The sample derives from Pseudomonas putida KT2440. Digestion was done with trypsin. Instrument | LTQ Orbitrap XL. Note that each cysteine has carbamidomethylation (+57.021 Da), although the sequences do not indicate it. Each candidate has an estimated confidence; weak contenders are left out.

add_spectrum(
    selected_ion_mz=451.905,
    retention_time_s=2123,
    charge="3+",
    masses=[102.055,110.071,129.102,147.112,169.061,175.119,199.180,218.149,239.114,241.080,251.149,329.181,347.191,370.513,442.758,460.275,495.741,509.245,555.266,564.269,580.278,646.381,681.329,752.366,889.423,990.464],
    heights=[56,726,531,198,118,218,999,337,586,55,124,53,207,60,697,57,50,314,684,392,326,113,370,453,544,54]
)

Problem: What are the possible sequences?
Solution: IIHTHATANGYR (99%)

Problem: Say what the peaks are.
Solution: {"199.18": "a2", "110.07": "immonium H", "555.27": "y10-H2O^2", "239.11": "HT internal", "889.42": "y8", "752.37": "y7", "564.27": "y10^2", "681.33": "y6", "580.28": "y5", "509.25": "y4", "175.12": "y1", "251.15": "IH internal", "990.46": "y9", "495.74": "y9^2"}

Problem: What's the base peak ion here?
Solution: That peak, m/z 199.180, is a2: the first 2 residues (II), charge 1+, minus CO.

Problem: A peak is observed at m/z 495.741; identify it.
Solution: Peak m/z 495.741 -> y9^2: the last 9 residues (THATANGYR), charge 2+.

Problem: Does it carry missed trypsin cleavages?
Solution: None were missed.